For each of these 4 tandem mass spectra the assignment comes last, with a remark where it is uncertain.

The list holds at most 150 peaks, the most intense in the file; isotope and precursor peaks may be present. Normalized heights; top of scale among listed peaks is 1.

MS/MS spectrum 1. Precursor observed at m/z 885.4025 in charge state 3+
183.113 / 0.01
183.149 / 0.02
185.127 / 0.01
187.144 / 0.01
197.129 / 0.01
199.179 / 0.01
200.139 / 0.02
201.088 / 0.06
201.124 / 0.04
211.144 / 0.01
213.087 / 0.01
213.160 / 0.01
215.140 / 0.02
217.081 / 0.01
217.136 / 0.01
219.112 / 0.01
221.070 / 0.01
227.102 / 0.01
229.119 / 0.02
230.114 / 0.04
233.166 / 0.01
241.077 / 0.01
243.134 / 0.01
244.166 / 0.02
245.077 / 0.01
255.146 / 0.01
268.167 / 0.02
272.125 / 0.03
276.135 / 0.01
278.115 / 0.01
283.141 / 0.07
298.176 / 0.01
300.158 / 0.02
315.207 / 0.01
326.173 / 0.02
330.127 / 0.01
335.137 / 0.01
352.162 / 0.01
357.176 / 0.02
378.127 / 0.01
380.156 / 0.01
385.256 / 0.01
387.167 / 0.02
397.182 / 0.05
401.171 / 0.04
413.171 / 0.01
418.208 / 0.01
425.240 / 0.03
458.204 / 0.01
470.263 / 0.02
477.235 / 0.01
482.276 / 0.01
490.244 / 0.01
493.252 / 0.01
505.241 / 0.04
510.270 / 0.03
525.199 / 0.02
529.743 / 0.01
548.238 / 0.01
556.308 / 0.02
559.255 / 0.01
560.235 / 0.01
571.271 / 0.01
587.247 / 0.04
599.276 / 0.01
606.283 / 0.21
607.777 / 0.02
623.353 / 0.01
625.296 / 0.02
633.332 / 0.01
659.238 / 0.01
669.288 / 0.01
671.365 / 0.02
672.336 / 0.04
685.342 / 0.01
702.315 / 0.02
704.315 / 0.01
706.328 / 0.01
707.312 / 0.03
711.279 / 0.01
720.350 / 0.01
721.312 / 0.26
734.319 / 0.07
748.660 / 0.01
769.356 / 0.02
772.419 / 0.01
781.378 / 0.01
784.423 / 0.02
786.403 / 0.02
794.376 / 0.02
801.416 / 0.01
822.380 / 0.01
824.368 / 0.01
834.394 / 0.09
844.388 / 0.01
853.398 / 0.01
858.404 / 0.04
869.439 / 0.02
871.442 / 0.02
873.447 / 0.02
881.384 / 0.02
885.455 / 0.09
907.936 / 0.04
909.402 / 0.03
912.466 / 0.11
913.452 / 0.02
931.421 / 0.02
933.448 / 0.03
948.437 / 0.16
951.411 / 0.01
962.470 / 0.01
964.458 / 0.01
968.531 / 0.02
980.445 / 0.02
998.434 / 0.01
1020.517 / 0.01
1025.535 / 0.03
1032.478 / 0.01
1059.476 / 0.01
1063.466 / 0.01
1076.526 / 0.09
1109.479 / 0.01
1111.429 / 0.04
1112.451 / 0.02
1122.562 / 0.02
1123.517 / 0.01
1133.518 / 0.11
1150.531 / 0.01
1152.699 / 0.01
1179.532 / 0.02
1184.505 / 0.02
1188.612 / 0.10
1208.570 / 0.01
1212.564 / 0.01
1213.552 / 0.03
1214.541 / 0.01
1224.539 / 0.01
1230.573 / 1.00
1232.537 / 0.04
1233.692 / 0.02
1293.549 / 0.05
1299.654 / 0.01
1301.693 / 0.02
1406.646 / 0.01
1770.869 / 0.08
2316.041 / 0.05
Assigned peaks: 418.21 is y3; 505.24 is y4; 606.28 is y5; 721.31 is y6; 834.39 is y7; 948.44 is y8; 1133.52 is y10; 1230.57 is y11; 672.34 is y12^2+; 201.09 is b2; 272.13 is b3; 401.17 is b4; 587.25 is b5; 734.32 is b6; 881.38 is b7; 1111.43 is b9; 1224.54 is b10; 931.42 is y8-17; 1059.48 is y9-17; 529.74 is y9-18^2+; 1212.56 is y11-18; 1213.55 is y11-17; 1293.55 is b11-18; 1406.65 is b12-18; 559.26 is a5; 183.11 is int IS-18; 183.15 is int LP-28; 201.12 is int IS; 211.14 is int LP; 217.08 is int DT; 229.12 is int DI; 268.17 is int LPG; 283.14 is int PGQ; 298.18 is int SLP; 330.13 is int EAE; 378.13 is int FDD; 387.17 is int AEW; 397.18 is int PGQN; 510.27 is int PGQNI; 525.20 is int FFDD; 625.30 is int PGQNID
Potential peptides:
- AEAEWFFDDISLPGQNIDTSNER: 99%
Bonds covered: 17 of 22
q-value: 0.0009
Residues whose order the peaks leave open: A1-E2, G14-Q15, N21-R23

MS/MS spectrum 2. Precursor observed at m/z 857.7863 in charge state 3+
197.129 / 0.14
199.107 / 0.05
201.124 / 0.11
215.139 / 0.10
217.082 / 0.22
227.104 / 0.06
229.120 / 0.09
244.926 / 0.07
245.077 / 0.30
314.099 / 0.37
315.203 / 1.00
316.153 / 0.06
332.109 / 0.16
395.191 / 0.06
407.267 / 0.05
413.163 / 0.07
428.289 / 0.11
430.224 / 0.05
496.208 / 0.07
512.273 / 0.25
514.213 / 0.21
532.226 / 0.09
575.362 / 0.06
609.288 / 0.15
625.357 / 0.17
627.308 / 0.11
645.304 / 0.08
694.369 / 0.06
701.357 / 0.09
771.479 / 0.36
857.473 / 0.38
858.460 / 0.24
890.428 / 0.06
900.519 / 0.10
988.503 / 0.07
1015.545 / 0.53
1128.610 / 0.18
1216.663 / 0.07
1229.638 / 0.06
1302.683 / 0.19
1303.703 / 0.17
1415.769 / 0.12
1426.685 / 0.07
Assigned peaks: 315.20 is y3; 428.29 is y4; 575.36 is y5; 771.48 is y7; 900.52 is y8; 1015.55 is y9; 1302.68 is y12; 1415.77 is y13; 245.08 is b2; 332.11 is b3; 532.23 is b5; 645.30 is b6; 201.12 is y2-17; 314.10 is b3-18; 413.16 is b4-18; 514.21 is b5-18; 627.31 is b6-18; 217.08 is a2; 197.13 is int PV; 199.11 is int EP-28; 215.14 is int TI; 227.10 is int EP; 229.12 is int EV; 316.15 is int ESV; 512.27 is int PVSEV; 625.36 is int PVSEVI
Potential peptides:
- DESVTIPVSEVISSIDEPVFIPAK: 99%
Bonds covered: 12 of 23
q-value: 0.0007
Residues whose order the peaks leave open: D1-E2, V4-T5, P7-V11, S13-I15, P18-V19, P22-K24

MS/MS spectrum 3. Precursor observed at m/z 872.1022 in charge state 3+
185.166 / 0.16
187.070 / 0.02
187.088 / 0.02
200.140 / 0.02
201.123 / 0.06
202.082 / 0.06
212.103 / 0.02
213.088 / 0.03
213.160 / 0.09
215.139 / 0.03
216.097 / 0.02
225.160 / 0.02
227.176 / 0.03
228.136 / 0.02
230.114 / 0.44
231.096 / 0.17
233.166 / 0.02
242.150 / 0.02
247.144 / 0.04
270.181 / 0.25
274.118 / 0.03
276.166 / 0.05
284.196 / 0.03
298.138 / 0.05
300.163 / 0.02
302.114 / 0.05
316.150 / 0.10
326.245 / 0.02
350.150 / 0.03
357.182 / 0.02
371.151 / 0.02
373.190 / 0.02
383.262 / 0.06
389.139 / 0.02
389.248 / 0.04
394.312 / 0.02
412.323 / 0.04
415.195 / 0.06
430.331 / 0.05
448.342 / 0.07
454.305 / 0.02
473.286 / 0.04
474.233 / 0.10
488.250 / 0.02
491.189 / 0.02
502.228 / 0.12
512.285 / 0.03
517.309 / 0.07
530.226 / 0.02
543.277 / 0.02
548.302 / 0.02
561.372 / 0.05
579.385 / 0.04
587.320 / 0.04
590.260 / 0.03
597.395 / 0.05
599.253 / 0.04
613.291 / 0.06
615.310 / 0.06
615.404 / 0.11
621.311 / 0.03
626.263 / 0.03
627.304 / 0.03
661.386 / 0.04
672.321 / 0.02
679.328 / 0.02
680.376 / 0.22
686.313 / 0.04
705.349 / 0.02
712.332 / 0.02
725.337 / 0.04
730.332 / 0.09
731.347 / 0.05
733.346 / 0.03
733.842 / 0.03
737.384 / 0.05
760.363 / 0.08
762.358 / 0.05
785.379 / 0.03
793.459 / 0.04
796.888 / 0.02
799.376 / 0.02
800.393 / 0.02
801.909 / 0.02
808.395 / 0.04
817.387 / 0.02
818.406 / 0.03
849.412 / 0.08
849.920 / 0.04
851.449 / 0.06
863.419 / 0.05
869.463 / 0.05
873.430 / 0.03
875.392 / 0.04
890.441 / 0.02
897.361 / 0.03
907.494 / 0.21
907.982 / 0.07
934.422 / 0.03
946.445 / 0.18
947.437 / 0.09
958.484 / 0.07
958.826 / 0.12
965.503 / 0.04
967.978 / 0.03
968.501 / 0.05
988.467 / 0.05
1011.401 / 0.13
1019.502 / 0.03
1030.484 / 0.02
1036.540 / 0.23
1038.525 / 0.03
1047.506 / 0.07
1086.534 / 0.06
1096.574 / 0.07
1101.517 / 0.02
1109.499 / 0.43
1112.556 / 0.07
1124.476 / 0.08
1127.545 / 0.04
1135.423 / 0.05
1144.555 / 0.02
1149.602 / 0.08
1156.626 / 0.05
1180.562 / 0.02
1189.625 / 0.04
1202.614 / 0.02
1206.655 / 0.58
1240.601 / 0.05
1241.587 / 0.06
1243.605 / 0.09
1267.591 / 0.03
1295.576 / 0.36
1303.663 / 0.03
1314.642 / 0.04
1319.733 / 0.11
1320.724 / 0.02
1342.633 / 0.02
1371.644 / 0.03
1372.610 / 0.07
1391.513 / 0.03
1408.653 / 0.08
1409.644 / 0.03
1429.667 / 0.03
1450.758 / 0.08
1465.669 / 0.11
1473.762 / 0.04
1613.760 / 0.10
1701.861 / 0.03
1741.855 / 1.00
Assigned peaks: 276.17 is y2; 389.25 is y3; 517.31 is y4; 680.38 is y5; 793.46 is y6; 907.49 is y7; 1036.54 is y8; 1149.60 is y9; 1206.66 is y10; 1319.73 is y11; 1127.55 is y19^2+; 760.36 is b7; 817.39 is b8; 946.45 is b9; 1109.50 is b10; 1295.58 is b11; 1408.65 is b12; 1465.67 is b13; 733.35 is b13^2+; 967.98 is b17^2+; 1019.50 is y8-17; 1189.63 is y10-17; 890.44 is y14-18^2+; 799.38 is b8-18; 1267.59 is a11; 284.20 is int LGL; 733.84 is b13^2+ iso1; 1409.64 is b12 iso1
Potential peptides:
- RGFGNVEGEYWLGLENLYQLTR: 99%
Bonds covered: 15 of 21
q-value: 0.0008
Residues whose order the peaks leave open: R1-F3, G4-E7, T21-R22

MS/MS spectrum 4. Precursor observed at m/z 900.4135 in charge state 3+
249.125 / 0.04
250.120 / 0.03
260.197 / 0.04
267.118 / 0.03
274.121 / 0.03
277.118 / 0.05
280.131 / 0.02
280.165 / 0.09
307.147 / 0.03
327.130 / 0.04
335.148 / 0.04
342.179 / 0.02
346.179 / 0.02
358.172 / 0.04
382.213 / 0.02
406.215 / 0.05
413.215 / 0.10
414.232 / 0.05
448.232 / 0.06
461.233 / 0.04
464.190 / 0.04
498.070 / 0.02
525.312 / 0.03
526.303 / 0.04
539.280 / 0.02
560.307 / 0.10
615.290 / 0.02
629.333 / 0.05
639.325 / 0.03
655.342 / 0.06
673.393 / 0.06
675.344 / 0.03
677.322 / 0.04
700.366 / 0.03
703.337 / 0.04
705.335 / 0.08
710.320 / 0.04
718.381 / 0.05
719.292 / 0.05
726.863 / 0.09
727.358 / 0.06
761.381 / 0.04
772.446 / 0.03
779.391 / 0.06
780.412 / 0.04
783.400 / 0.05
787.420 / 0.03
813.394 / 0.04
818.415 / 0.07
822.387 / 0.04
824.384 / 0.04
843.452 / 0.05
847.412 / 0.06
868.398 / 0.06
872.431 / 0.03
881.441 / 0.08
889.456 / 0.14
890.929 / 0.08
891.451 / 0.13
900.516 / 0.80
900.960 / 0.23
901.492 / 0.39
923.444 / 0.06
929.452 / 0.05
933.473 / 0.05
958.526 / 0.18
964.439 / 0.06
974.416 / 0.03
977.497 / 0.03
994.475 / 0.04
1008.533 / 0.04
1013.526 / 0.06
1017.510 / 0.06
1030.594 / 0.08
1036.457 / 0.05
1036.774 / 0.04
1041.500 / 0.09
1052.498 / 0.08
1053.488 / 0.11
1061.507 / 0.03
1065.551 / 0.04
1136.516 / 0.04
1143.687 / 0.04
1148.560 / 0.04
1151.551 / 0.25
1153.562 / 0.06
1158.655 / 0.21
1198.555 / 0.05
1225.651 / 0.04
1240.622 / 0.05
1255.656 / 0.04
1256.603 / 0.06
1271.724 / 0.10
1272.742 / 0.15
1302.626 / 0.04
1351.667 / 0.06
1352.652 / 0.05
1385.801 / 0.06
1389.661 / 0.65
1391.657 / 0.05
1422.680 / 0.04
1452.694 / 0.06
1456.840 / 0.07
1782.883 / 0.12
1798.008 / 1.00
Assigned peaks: 335.15 is y2; 448.23 is y3; 705.34 is y5; 818.42 is y6; 889.46 is y7; 1017.51 is y8; 1148.56 is y9; 1389.66 is y12; 280.13 is y4-18^2+; 872.43 is y7-17; 1782.88 is y16-17; 891.45 is y16-18^2+
Potential peptides:
- YM[Oxidation]AETC[Carbamidomethyl]QPLSLPGSMQALQELC[Carbamidomethyl]R: 80%
- YMAETC[Carbamidomethyl]QPLSLPGSM[Oxidation]QALQELC[Carbamidomethyl]R: 5%

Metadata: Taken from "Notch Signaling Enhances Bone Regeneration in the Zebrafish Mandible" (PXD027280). The sample comes from Danio rerio. Protein cleavage by trypsin. Spectrometer: Q Exactive HF. The peak lists were processed by MaxQuant, which moves fragments of known charge to their 1+ m/z.